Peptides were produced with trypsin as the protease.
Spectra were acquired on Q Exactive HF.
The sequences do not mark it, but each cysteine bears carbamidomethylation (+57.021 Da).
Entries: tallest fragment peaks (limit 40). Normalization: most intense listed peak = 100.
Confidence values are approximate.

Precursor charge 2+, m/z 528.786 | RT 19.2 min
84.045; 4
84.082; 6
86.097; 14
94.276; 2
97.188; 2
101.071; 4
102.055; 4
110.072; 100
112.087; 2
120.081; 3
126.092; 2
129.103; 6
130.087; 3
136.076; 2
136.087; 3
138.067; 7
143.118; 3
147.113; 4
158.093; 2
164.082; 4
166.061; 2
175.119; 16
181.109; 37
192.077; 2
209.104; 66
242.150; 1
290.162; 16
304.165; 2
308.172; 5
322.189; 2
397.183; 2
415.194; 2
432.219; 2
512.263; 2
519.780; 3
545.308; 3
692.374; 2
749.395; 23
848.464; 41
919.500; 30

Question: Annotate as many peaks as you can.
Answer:
m/z 175.119: y1
m/z 304.165: y2
m/z 432.219: y3
m/z 545.308: y4
m/z 692.374: y5
m/z 749.395: y6
m/z 848.464: y7
m/z 919.500: y8
m/z 209.104: b2
m/z 308.172: b3
m/z 512.263: b5
m/z 158.093: y1-NH3
m/z 415.194: y3-NH3
m/z 290.162: b3-H2O
m/z 181.109: a2
m/z 519.780: parent-H2O^2
m/z 242.150: int IQ
m/z 84.045: immonium E-H2O
m/z 86.097: immonium L/I
m/z 101.071: immonium Q
m/z 102.055: immonium E
m/z 110.072: immonium H
m/z 112.087: immonium R-NH3
m/z 120.081: immonium F

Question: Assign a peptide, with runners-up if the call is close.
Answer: HAVGFIQER
Certainty: 0.99

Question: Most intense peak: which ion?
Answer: The ion immonium H accounts for m/z 110.072: the immonium ion of histidine.